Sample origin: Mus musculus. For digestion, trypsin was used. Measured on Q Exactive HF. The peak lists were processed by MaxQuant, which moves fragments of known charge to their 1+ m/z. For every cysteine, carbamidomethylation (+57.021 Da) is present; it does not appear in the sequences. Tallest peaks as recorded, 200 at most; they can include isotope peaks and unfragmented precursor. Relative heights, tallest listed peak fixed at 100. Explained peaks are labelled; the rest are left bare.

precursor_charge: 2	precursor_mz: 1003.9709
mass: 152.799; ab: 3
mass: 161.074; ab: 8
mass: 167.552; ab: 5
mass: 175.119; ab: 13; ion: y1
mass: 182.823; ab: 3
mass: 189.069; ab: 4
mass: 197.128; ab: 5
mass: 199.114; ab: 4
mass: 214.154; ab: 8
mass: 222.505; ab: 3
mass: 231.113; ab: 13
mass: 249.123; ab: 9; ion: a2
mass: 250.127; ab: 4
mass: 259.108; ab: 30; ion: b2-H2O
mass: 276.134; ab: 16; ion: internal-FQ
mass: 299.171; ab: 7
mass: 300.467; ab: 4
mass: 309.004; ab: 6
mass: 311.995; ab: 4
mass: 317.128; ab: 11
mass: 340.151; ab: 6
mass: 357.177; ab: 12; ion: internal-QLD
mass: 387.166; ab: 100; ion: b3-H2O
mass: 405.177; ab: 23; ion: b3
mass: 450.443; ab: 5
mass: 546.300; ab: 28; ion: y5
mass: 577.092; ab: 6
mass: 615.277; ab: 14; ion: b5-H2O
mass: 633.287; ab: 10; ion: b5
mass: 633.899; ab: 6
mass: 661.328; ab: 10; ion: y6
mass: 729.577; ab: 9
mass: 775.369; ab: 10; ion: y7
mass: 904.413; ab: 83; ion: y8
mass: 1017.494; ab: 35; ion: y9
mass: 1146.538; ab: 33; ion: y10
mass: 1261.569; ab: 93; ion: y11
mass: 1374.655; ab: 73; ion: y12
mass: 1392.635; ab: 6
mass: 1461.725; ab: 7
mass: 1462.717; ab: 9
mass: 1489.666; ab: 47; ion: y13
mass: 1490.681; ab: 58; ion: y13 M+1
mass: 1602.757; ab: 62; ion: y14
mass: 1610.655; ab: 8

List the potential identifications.
  EFQLDLDEIENDNGTVR, confident